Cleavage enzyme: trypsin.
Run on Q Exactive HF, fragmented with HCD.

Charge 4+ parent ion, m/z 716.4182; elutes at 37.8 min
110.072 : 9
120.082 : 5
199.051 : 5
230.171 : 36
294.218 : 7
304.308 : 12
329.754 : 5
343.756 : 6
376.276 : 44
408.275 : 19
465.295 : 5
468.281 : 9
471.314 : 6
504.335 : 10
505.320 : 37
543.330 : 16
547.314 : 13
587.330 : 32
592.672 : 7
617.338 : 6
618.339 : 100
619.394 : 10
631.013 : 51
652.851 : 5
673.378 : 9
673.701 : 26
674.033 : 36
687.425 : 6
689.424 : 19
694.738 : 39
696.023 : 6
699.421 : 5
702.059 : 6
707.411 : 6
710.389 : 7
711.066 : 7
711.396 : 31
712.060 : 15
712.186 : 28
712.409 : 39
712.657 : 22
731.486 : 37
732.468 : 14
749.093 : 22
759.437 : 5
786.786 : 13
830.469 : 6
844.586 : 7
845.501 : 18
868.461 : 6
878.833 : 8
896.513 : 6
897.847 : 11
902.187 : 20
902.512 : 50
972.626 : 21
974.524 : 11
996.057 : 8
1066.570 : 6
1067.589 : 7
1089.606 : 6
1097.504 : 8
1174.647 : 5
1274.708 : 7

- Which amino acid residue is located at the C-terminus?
  K, lysine.

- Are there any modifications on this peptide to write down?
  Yes, the peptide is modified: a TMT 6/10/11-plex tag on the N-terminus, a TMT 6/10/11-plex tag on K1, a TMT 6/10/11-plex tag on K9 and a TMT 6/10/11-plex tag on K16.

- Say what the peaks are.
  230.171 intact tag; 294.218 b1++; 343.756 b2++; 376.276 y1; 408.275 b3++; 465.295 b4++; 505.320 y2; 587.330 b6++; 592.672 b9+++; 631.013 b10+++; 652.851 b7++; 673.701 b11+++; 674.033 b11+++ isotope; 711.396 b12+++; 731.486 y4; 749.093 b13+++; 786.786 b14+++; 844.586 y5; 845.501 y10++; 972.626 y6; 1066.570 b12++

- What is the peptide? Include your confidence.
  [TMT6plex]-K[TMT6plex]VENEDMNK[TMT6plex]DQILLEK[TMT6plex]
Probability: 99%
Not ruled out: none in contention

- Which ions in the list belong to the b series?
  b1, b2, b3, b4, b6, b7, b9, b10, b11, b12, b13 and b14.

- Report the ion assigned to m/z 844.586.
  m/z 844.586, ion y5, the last 5 residues (ILLEK), charge 1+.

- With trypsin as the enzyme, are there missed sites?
  missed=2; after K1 and K9.

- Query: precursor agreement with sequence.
  Referenced to the computed m/z of 716.4159, the error is +3.3 ppm.